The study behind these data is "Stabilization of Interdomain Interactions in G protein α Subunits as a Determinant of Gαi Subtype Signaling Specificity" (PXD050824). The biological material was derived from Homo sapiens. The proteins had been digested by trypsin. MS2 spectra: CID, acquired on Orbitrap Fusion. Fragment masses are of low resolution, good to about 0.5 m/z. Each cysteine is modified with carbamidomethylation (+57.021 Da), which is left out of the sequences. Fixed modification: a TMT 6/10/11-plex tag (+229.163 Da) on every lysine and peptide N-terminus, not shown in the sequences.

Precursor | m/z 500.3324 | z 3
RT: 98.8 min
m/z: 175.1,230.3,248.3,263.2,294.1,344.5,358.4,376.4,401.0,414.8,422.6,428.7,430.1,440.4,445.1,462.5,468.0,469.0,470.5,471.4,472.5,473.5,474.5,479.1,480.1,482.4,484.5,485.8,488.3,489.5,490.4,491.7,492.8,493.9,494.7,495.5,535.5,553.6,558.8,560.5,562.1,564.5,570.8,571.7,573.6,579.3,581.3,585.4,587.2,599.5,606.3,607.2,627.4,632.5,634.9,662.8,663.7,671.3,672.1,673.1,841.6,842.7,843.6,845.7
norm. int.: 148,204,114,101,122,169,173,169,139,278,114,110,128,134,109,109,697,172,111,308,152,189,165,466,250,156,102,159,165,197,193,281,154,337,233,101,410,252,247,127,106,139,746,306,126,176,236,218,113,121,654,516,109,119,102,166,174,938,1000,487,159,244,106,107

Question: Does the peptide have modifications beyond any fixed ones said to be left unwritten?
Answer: None to report.

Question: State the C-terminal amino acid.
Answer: Arginine, R.

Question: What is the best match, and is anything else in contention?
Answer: KQLLQAALR
Confidence: 99%

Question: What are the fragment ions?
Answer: y1 175.1; b2^2+ 358.4; b3^2+ 414.8; b4^2+ 471.4; b5^2+ 535.5; b6^2+ 570.8; b7^2+ 606.3; y6 671.3

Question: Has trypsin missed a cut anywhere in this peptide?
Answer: 1 missed: after K1.

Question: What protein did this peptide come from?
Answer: Coiled-coil and C2 domain-containing protein 1A (CC2D1A, Q6P1N0), residues 502 to 510.